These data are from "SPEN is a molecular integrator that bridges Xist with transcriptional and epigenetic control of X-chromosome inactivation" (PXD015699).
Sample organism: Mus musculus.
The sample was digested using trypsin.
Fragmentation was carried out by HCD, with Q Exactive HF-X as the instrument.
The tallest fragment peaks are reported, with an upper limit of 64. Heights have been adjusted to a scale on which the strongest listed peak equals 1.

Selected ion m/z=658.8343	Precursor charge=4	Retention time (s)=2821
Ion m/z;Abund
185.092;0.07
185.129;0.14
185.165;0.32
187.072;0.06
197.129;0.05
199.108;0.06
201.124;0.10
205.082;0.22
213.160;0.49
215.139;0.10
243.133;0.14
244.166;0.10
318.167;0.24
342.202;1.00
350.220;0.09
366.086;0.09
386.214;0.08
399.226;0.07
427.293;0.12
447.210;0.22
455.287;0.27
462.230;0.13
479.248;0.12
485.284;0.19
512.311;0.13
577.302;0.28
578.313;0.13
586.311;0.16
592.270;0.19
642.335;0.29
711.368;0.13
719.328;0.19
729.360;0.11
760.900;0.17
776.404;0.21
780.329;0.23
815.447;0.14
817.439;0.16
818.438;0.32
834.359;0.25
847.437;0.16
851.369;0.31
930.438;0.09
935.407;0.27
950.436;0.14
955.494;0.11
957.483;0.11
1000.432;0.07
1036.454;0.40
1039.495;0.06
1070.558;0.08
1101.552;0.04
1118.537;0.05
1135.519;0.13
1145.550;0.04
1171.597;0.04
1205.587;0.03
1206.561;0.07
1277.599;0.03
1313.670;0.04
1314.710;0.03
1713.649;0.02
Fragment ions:
- 185.129: b2
- 462.230: y4
- 719.328: y6
- 834.359: y7
- 935.407: y8
- 1036.454: y9
- 1135.519: y10
- 1206.561: y11
- 1277.599: y12
Peptide: AIPTTGRGSSGVGLTAAVTTDQETGER (90%)
Chemical formula: C107H182N34O43
Calculated monoisotopic mass: 2631.3100 Da
Intensity explained: 16%
Source protein: DNA replication licensing factor MCM3 (Mcm3, P25206)
Location: 365-391
Observed mass: 2631.308 Da